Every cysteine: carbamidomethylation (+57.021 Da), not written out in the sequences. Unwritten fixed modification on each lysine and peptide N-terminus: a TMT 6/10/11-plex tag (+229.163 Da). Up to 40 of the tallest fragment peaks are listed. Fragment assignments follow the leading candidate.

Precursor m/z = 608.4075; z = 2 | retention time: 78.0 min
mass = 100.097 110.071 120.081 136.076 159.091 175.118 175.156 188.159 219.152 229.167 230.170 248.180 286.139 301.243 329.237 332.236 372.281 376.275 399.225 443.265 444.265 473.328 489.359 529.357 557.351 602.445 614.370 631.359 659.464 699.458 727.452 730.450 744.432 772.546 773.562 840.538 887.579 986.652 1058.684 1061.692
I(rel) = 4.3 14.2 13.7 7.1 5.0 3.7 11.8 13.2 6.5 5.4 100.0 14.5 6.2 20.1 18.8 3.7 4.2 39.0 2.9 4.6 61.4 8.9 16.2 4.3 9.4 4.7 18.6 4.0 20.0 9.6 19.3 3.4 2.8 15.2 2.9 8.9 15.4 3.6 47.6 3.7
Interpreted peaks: 230.170 is cleaved tag, 286.139 is int. DIG, 301.243 is a1, 329.237 is b1, 376.275 is y1, 399.225 is int. DIGL, 444.265 is b2, 489.359 is y2, 529.357 is a3, 557.351 is b3, 602.445 is y3, 614.370 is b4, 659.464 is y4, 699.458 is a5, 727.452 is b5, 772.546 is y5, 840.538 is b6, 887.579 is y6
Top hit: VDIGLIK
Confidence: 0.99
Mods: only the fixed ones
Elemental formula: C51[13C]8H104N10[15N]2O14
Error: +0.0 ppm
Matched intensity: 67%
Organism: Bos taurus
Measured neutral mass: 1214.800 Da

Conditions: Species of origin: Bos taurus. The sample: strain: Holstein; material: blood plasma. Proteins were cut into peptides with trypsin. Mass spectrometer used: Q Exactive Plus.